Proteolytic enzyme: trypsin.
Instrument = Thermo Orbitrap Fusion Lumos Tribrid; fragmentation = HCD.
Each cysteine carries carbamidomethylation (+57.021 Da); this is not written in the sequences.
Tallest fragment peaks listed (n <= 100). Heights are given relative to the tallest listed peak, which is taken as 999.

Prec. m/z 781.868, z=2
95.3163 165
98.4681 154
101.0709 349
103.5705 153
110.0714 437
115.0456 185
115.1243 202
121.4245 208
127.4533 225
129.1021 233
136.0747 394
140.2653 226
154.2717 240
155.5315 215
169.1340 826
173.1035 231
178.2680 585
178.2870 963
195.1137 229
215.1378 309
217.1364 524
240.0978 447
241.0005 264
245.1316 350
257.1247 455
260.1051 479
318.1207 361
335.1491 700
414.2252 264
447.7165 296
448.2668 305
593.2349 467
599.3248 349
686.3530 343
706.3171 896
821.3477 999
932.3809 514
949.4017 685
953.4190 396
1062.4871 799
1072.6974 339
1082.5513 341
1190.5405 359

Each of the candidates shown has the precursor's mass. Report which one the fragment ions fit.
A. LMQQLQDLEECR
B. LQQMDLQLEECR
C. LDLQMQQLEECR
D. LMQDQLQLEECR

Answer: A

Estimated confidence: high, 99%
Explained peaks:
101.0709 → imm Q
217.1364 → a2
245.1316 → b2
318.1207 → y2-NH3
335.1491 → y2
593.2349 → y4
706.3171 → y5
821.3477 → y6
932.3809 → y7-NH3
949.4017 → y7
1062.4871 → y8
1190.5405 → y9